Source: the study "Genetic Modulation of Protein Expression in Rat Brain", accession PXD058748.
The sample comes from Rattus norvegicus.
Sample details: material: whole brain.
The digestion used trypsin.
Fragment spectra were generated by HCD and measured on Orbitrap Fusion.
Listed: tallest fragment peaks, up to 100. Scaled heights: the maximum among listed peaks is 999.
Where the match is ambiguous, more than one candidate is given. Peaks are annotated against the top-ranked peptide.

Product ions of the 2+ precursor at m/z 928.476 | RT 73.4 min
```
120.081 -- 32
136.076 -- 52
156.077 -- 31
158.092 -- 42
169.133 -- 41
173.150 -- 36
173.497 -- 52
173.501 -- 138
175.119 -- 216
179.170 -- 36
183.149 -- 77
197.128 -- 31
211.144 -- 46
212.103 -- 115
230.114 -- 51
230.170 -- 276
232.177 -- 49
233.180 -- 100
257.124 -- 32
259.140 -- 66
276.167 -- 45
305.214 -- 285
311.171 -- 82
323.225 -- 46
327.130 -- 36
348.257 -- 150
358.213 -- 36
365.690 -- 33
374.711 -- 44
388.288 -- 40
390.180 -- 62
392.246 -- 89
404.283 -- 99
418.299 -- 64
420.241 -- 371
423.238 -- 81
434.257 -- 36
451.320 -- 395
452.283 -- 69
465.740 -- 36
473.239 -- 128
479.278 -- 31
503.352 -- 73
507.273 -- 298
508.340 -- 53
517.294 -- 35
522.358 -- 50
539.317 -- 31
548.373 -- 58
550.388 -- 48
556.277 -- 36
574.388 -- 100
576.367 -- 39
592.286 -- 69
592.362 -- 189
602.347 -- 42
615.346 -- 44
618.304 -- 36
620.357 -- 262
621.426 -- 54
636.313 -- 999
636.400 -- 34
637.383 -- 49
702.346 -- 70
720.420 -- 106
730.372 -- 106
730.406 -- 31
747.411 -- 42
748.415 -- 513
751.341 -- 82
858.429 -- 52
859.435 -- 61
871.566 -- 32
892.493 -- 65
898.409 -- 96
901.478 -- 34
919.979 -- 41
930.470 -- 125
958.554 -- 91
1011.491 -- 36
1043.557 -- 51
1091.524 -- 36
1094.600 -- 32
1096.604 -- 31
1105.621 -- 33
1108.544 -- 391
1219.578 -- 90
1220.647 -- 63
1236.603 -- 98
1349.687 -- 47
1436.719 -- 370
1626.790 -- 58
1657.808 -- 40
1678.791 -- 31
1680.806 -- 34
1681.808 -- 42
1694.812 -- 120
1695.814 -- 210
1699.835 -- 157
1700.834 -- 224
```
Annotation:
  175.119 y1+
  276.167 y2+
  636.313 y5+
  751.341 y6+
  898.409 y7+
  1011.491 y8+
  1108.544 y9+
  1236.603 y10+
  1349.687 y11+
  1436.719 y12+
  420.241 b1+
  507.273 b2+
  620.357 b3+
  748.415 b4+
  958.554 b6+
  1105.621 b7+
  1220.647 b8+
  158.092 y1-NH3+
  259.140 y2-NH3+
  390.180 y3-NH3+
  618.304 y5-H2O+
  1091.524 y9-NH3+
  1219.578 y10-NH3+
  602.347 b3-H2O+
  730.406 b4-H2O+
  392.246 a1+
  479.278 a2+
  592.362 a3+
  720.420 a4+
  183.149 internal PL-CO
  211.144 internal PL
  212.103 internal TQ-H2O
  230.114 internal TQ
  358.213 internal PLF
  452.283 internal IQPL
  473.239 internal PLFD
  702.346 internal PLFDTQ
  120.081 immonium F
  305.214 cleaved tag
Leading candidate: [+304.2071]-DSIQPLFDTQMTR
Probability: 90%
Mods: a TMTpro tag on the N-terminus; Matched intensity: 57%; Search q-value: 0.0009; Precursor neutral mass: 1854.937 Da; Residues whose order the peaks leave open: T9-M11